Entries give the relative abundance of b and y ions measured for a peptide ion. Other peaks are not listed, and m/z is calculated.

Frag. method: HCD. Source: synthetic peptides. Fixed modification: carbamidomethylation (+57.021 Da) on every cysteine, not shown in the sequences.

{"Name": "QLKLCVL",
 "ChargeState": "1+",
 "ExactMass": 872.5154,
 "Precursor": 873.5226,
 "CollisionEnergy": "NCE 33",
 "msms": {"242.150": [50, "b2"],"370.245": [30, "b3"],"391.201": [17, "y3"],"483.329": [100, "b4"],"504.285": [10, "y4"],"632.380": [88, "y5"],"643.360": [38, "b5"],"742.428": [38, "b6"],"745.464": [11, "y6"]}}

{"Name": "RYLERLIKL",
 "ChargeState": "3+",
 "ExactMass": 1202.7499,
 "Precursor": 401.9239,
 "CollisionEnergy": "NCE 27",
 "msms": {"132.102": [24, "y1"],"260.197": [5, "y2"],"320.172": [3, "b2"],"321.737": [2, "y5^2"],"359.703": [19, "b5^2"],"373.281": [1, "y3"],"416.245": [21, "b6^2"],"433.256": [3, "b3"],"472.787": [38, "b7^2"],"536.835": [100, "b8^2"],"562.298": [4, "b4"]}}

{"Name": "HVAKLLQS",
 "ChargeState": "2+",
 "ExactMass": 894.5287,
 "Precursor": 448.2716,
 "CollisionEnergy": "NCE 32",
 "msms": {"106.050": [8, "y1"],"234.108": [29, "y2"],"237.135": [100, "b2"],"275.179": [12, "b5^2"],"308.172": [27, "b3"],"330.208": [8, "y6^2"],"331.721": [18, "b6^2"],"347.193": [5, "y3"],"395.750": [7, "b7^2"],"436.267": [17, "b4"],"460.277": [3, "y4"],"549.351": [29, "b5"],"588.372": [7, "y5"],"659.409": [47, "y6"],"662.435": [23, "b6"],"758.477": [18, "y7"]}}

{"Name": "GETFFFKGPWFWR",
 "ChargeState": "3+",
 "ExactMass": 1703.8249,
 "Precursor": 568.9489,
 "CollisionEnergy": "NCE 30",
 "msms": {"175.119": [19, "y1"],"187.071": [41, "b2"],"288.119": [19, "b3"],"361.198": [11, "y2"],"488.761": [51, "y7^2"],"508.267": [18, "y3"],"562.295": [40, "y8^2"],"635.830": [94, "y9^2"],"694.346": [12, "y4"],"709.364": [46, "y10^2"],"759.888": [45, "y11^2"],"791.399": [27, "y5"],"848.420": [100, "y6"],"976.515": [21, "y7"],"1123.584": [8, "y8"],"1270.652": [7, "y9"]}}

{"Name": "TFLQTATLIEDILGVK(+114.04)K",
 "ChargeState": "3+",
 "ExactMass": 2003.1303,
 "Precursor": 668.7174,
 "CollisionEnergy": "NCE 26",
 "msms": {"147.113": [14, "y1"],"249.123": [59, "b2"],"362.207": [14, "b3"],"389.251": [23, "y2"],"488.319": [16, "y3"],"545.341": [100, "y4"],"658.425": [73, "y5"],"662.351": [20, "b6"],"671.901": [10, "y11^2"],"757.943": [23, "y13^2"],"771.509": [11, "y6"],"821.972": [45, "y14^2"],"876.483": [20, "b8"],"878.514": [93, "y15^2"],"886.536": [27, "y7"],"989.567": [12, "b9"],"1015.578": [23, "y8"],"1128.662": [10, "y9"],"1233.636": [21, "b11"]}}